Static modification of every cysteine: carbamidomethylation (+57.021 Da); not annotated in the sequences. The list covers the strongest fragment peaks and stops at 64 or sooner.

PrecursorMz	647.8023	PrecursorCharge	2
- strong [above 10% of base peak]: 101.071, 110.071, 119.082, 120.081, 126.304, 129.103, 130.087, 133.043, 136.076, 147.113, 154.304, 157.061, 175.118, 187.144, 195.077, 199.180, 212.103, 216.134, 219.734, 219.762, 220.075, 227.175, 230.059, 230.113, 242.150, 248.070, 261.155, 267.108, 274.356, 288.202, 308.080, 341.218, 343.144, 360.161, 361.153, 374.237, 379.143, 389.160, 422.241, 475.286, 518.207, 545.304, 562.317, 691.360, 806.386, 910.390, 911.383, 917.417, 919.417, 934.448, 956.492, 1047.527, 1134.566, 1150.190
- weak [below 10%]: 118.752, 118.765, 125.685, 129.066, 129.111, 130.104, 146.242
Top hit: CSLQDESTLNK, 99%
PTMs: only the fixed ones | Formula: C51H87N15O22S | Calculated monoisotopic mass: 1293.5871 Da | Precursor mass error: +2.3 ppm | Intensity explained: 49% | Cleavages seen: 10 of 10 | Precursor neutral mass: 1293.590 Da | Stretches of unproven order: none
Fragment annotation: 101.07 -> immonium Q, 129.10 -> y1-H2O, 130.09 -> y1-NH3, 130.10 -> y1-H2O isotope, 133.04 -> a1, 147.11 -> y1, 220.08 -> a2, 230.06 -> b2-H2O, 242.15 -> int LQ, 248.07 -> b2, 261.16 -> y2, 343.14 -> b3-H2O, 361.15 -> b3, 374.24 -> y3, 475.29 -> y4, 562.32 -> y5, 691.36 -> y6, 806.39 -> y7, 917.42 -> y8-NH3, 934.45 -> y8, 1047.53 -> y9, 1134.57 -> y10

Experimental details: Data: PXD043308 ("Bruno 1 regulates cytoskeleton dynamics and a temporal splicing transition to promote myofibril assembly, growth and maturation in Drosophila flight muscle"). The sample was obtained from Drosophila melanogaster. Conditions of this sample: material: flight muscle. Cleavage enzyme: trypsin. Setup: Q Exactive HF, HCD.